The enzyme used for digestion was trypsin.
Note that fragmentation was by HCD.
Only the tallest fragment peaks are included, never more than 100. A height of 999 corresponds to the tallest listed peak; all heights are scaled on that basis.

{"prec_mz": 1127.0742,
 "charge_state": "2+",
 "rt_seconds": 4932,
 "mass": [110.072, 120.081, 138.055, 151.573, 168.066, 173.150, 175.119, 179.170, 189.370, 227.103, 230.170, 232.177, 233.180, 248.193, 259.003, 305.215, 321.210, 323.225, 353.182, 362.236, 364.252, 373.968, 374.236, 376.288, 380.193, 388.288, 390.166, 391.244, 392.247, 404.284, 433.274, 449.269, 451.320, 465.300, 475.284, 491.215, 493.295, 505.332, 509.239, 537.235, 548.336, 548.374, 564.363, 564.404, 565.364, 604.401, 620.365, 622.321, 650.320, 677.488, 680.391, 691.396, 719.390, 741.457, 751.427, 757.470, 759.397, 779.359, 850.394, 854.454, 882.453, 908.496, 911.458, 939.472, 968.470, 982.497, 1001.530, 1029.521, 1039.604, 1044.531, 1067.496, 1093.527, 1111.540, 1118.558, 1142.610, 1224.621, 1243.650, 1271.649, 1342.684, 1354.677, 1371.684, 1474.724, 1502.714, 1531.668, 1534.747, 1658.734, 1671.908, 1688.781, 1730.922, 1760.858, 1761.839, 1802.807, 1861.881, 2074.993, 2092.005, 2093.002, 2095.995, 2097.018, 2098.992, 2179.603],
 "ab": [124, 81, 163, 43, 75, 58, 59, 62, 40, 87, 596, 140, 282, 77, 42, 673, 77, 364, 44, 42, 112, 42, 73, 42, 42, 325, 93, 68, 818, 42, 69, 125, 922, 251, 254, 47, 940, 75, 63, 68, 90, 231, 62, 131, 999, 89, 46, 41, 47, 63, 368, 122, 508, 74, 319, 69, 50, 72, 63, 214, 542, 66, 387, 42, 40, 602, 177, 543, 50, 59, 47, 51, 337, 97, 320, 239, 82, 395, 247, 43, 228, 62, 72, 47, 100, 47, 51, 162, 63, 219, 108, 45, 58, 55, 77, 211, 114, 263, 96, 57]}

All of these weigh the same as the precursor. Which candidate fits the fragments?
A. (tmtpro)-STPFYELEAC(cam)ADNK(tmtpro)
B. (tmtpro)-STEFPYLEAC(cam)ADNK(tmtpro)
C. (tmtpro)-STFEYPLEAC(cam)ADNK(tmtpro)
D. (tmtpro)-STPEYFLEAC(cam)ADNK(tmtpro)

Answer: D

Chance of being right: 99%
Peaks accounted for: 120.081 F immonium, 227.103 int(PE), 305.215 tag ion, 364.252 a1, 390.166 int(PEY), 392.247 b1, 451.320 y1, 465.300 a2, 475.284 b2-H2O, 491.215 int(TPEY), 493.295 b2, 537.235 int(PEYF), 548.336 y2-NH3, 565.364 y2, 650.320 int(PEYFL), 680.391 y3, 691.396 a4, 719.390 b4, 751.427 y4, 779.359 int(PEYFLE), 854.454 a5, 882.453 b5, 911.458 y5, 982.497 y6, 1001.530 a6, 1029.521 b6, 1093.527 y7-H2O, 1111.540 y7, 1118.558 p-NH3++, 1142.610 b7, 1224.621 y8, 1243.650 a8, 1271.649 b8, 1342.684 b9, 1371.684 y9, 1474.724 a10, 1502.714 b10, 1534.747 y10, 1688.781 b12, 1760.858 y12, 1861.881 y13